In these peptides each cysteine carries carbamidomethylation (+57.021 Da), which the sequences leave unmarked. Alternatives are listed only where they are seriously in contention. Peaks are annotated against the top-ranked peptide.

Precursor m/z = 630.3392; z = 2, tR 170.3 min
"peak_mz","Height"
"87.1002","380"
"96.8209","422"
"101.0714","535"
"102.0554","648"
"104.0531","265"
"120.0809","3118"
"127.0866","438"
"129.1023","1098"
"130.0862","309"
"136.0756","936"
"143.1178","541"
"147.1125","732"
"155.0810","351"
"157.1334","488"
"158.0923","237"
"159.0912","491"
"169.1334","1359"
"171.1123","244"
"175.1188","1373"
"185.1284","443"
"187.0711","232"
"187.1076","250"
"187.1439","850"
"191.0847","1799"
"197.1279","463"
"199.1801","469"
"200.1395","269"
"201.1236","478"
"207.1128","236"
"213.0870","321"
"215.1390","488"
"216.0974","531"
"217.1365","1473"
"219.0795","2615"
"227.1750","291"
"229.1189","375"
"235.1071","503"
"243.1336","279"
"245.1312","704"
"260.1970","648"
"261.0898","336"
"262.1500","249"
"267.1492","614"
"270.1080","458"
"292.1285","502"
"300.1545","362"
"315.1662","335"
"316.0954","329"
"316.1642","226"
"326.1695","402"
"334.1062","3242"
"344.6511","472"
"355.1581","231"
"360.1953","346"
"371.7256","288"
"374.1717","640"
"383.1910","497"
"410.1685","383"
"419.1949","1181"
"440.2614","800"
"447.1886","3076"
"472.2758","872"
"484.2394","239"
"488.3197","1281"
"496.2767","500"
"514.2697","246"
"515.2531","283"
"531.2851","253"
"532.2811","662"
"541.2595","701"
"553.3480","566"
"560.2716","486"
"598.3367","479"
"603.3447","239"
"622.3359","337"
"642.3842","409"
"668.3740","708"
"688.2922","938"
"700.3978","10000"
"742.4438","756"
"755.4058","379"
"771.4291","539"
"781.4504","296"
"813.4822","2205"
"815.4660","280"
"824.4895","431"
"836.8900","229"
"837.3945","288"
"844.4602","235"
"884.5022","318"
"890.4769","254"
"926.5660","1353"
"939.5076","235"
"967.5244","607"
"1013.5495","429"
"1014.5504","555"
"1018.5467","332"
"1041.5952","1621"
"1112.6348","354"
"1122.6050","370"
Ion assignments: 175.1188 = y1 +R | 262.1500 = y2 +S | 488.3197 = y4 +LI | 603.3447 = y5 +D | 700.3978 = y6 +P | 813.4822 = y7 +I | 926.5660 = y8 +L | 1041.5952 = y9 +D | 1112.6348 = y10 +A | 219.0795 = b2 +M(+15.99)A | 334.1062 = b3 +D | 447.1886 = b4 +L | 560.2716 = b5 +I | 158.0923 = y1-17 | 155.0810 = b2-64 | 270.1080 = b3-64 | 316.0954 = b3-18 | 383.1910 = b4-64 | 496.2767 = b5-64 | 191.0847 = a2 | 419.1949 = a4 | 532.2811 = a5 | 598.3367 = p-64(2+) | 187.0711 = int. AD | 199.1801 = int. LI-28 | 201.1236 = int. IS | 213.0870 = int. PD | 227.1750 = int. LI | 229.1189 = int. DL | 300.1545 = int. ADL | 326.1695 = int. IPD | 104.0531 = Imm-M
Call: M(+15.99)ADLIPDLISR
Probability correct: 0.99
Modified residues: oxidation on M1
Calculated monoisotopic mass: 1258.6591 Da
Precursor error: +3.7 ppm
Share of listed intensity explained: 51%
Cleavages seen: 9 of 10
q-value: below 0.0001
Neutral mass: 1258.664 Da
Looks chimeric with: FFDALDLPPAR/2 at m/z 631.33, with 410.1685 = b3 | 440.2614 = y4 | 553.3480 = y5 | 668.3740 = y6 | 781.4504 = y7 | 967.5244 = y9

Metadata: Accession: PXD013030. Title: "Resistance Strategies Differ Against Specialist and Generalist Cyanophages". Sample details: organism: Synechococcus; treatment: cyanophage infection. Peptides were produced with trypsin as the protease. Instrument and fragmentation method: Q Exactive, HCD.